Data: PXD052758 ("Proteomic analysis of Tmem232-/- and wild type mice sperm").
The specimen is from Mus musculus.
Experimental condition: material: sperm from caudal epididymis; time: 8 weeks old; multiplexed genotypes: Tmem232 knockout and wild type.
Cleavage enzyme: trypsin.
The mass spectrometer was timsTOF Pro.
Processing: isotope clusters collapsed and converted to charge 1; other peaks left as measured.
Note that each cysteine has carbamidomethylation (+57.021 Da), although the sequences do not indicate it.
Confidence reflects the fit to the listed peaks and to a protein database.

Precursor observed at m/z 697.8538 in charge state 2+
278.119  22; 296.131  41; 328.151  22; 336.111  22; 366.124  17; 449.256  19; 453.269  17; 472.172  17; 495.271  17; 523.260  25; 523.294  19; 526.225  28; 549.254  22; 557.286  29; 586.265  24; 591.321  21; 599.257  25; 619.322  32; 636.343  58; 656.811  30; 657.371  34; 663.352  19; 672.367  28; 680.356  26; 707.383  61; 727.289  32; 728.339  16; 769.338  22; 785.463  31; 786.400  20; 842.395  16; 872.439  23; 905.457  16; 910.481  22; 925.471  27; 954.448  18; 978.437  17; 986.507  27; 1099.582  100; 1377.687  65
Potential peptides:
* ASHLNLAMCHLK, 99%
PTMs: only the fixed ones
Molecular formula: C59H99N19O16S2
Calculated mass: 1393.6959 Da
Mass error: -2.0 ppm
Protein's organism: Mus musculus
Precursor neutral mass: 1393.693 Da
Order not fixed by the main ion series: A1-H3, C9-K12
Fragment annotation:
b3 296.131
b5 523.260
y4 557.286
b6-NH3 619.322
b6 636.343
b7 707.383
y7 872.439
y8 986.507
y9 1099.582